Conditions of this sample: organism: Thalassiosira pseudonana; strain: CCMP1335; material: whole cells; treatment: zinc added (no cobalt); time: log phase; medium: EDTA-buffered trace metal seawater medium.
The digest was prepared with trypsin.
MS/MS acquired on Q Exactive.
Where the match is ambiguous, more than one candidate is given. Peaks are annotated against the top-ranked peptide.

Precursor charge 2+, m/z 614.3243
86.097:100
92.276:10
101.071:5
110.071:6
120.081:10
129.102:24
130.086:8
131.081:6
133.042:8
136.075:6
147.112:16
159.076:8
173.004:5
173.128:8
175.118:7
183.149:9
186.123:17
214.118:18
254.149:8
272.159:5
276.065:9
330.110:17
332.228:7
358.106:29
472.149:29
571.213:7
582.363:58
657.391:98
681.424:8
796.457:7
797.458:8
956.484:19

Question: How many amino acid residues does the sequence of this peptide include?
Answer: A total of 12 residues.

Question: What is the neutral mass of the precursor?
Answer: Taking the proton mass 1.00728 off the m/z and then multiplying by 2 gives 1226.634 Da.

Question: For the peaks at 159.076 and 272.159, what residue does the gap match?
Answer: Observed 113.083, residue mass 113.084, matched to leucine or isoleucine (L/I).

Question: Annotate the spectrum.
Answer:
- y1, 147.112
- y6, 582.363
- y7, 681.424
- y8, 796.457
- y9, 956.484
- b2, 159.076
- b3, 272.159
- y1-H2O, 129.102
- y1-NH3, 130.086
- b3-H2O, 254.149
- a2, 131.081
- int. C[+57.0215]D, 276.065
- L/I immonium, 86.097
- C(cam) immonium, 133.042

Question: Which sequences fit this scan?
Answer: ASIC[+57.0215]DVPPAGLK [very high, 99%]

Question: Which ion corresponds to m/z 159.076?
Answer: m/z 159.076 is b2: the first 2 residues (AS), charge 1+.

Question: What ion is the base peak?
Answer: Peak at m/z 86.097, assigned L/I immonium: the immonium ion of leucine or isoleucine.

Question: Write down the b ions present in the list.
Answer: b2 and b3.